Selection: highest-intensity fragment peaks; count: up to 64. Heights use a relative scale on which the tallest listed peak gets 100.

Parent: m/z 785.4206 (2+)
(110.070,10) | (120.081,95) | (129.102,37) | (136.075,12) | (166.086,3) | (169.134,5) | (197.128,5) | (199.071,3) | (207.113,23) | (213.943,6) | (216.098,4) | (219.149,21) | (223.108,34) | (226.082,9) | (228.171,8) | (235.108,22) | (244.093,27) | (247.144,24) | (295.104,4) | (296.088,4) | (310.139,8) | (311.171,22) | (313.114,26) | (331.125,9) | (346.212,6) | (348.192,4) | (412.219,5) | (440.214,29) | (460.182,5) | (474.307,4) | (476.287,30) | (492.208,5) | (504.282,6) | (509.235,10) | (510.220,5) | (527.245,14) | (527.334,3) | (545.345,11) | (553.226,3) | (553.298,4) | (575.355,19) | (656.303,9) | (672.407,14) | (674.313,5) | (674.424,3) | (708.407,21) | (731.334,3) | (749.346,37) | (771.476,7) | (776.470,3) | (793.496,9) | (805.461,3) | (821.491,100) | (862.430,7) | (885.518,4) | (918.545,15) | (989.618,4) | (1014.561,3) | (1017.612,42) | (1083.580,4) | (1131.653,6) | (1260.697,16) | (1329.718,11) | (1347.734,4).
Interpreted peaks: 120.081 immonium F, 136.075 immonium Y, 169.134 int PV-28, 197.128 int PV, 207.113 int AY-28, 216.098 int NE-28, 219.149 a2, 223.108 y2, 226.082 int NE-18, 228.171 int VK, 235.108 int AY, 244.093 int NE, 247.144 b2, 310.139 y3, 311.171 int PVN, 313.114 int NES-18, 331.125 int NES, 346.212 b3, 348.192 int AYL, 440.214 int PVNE, 474.307 b4, 476.287 int KAYL, 527.245 int PVNES, 527.334 b5-18, 545.345 b5, 553.226 y5, 674.313 int PVNESF, 708.407 b6, 731.334 y7-18, 749.346 y7, 793.496 a7, 821.491 b7, 862.430 y8, 918.545 b8, 989.618 a9, 1017.612 b9, 1131.653 b10, 1260.697 b11, 1329.718 b12-18, 1347.734 b12
Call: FVVKAYLPVNESFG
Certainty: 99%
PTMs: none
Elemental formula: C76H112N16O20
Theoretical neutral mass: 1568.8239 Da
Precursor error: +1.8 ppm
Species: Homo sapiens
Order not fixed by the main ion series: F1-V2, F13-G14

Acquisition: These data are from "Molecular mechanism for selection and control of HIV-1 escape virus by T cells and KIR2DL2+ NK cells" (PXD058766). Species in the dataset: Homo sapiens and Human immunodeficiency virus 1. Sample details: strain: CD4.221-C*12:02; material: B lymphoblastoid cells; treatment: HIV-1 NL4-3 PolV472A infection; genotype: virus Pol V472A mutant; time: 3 days post infection; extract: HLA class I peptides (W6/32 immunoprecipitation); fraction: even fraction pool. Data were acquired on peptides that had not been treated with a protease. The instrument used was Q Exactive HF.